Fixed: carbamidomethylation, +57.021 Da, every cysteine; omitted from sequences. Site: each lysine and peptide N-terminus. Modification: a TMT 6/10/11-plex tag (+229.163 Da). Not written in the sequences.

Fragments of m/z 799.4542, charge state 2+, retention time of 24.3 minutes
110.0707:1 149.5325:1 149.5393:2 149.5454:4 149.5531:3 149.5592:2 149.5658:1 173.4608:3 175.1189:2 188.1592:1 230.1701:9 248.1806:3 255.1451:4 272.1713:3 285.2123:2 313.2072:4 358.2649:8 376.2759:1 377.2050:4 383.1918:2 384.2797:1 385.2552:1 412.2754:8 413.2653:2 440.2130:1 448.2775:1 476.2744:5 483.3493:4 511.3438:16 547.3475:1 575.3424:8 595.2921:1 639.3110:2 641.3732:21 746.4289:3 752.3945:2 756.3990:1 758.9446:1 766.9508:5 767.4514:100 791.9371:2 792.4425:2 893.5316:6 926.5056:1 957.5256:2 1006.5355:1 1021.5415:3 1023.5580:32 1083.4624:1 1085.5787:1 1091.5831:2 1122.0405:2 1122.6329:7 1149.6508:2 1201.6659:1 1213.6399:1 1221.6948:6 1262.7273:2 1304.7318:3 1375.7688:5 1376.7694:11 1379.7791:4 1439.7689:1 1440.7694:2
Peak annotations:
| m/z | ion |
|---|---|
| 175.1189 | y1 |
| 230.1701 | intact tag |
| 255.1451 | y2-NH3 |
| 272.1713 | y2 |
| 377.2050 | b1 |
| 383.1918 | internal PGLD |
| 385.2552 | y3 |
| 412.2754 | b2-CH4SO |
| 440.2130 | internal PGLDG |
| 448.2775 | a2 |
| 476.2744 | b2 |
| 511.3438 | b3-CH4SO |
| 547.3475 | a3 |
| 575.3424 | b3 |
| 641.3732 | y6 |
| 756.3990 | y7 |
| 767.4514 | p-CH4SO^2+ |
| 893.5316 | b7-CH4SO |
| 926.5056 | y9 |
| 957.5256 | b7 |
| 1006.5355 | y10-NH3 |
| 1023.5580 | y10 |
| 1085.5787 | b9 |
| 1122.6329 | y11 |
| 1149.6508 | b10-CH4SO |
| 1213.6399 | b10 |
| 1221.6948 | y12 |
| 1262.7273 | b11-CH4SO |
Possible peptides:
1. M[Oxidation]VVPGLDGAQIPR, 99%
Molecular formula: C67[13C]4H121N18[15N]O20S
Calculated monoisotopic mass: 1596.8861 Da
Protein's organism: Homo sapiens
Observed mass: 1596.894 Da

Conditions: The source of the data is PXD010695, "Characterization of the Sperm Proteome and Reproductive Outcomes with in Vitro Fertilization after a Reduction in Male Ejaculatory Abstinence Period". Sample origin: Homo sapiens. Experimental condition: material: sperm from semen; clinical group: normal. Peptides were generated by digestion with trypsin. Measured on Orbitrap Fusion (HCD).